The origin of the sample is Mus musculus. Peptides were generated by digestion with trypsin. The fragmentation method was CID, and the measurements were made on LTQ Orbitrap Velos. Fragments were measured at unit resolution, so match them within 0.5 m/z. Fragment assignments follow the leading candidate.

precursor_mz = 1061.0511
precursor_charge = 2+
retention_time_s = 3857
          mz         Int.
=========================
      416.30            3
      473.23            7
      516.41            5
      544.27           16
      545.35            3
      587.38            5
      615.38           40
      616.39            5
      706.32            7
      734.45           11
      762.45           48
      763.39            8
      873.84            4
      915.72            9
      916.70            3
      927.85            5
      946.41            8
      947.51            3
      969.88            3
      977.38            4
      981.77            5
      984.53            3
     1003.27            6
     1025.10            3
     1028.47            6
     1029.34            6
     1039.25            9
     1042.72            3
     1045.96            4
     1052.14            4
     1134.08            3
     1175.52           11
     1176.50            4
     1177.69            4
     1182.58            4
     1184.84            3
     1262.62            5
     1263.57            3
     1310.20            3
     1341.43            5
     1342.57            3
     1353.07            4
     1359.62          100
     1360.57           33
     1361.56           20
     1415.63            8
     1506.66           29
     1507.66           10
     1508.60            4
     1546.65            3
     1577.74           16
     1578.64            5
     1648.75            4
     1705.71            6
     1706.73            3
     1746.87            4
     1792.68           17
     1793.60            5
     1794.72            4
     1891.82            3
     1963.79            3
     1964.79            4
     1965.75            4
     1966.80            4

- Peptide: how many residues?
  Its length is 19 residues.

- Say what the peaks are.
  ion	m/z
y6	706.32
y9	977.38
y11	1175.52
y12	1262.62
y13	1359.62
y14	1506.66
y15	1577.74
y16	1648.75
y17	1705.71
y18	1792.68
b2	416.30
b3	473.23
b4	544.27
b5	615.38
b6	762.45
b8	946.41
b13	1415.63
b14	1546.65
b16	1746.87
a4	516.41
a5	587.38
a6	734.45
parent-H2O²⁺	1052.14
b4 M+1	545.35
b5 M+1	616.39
b6 M+1	763.39
b8 M+1	947.51
y11 M+1	1176.50
y12 M+1	1263.57
y13 M+1	1360.57
y14 M+1	1507.66
y15 M+1	1578.64
y17 M+1	1706.73
y18 M+1	1793.60

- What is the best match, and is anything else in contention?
  (tmt)-VSGAAFPSPTAAEMAEISR
Confidence in the match: firm, 99%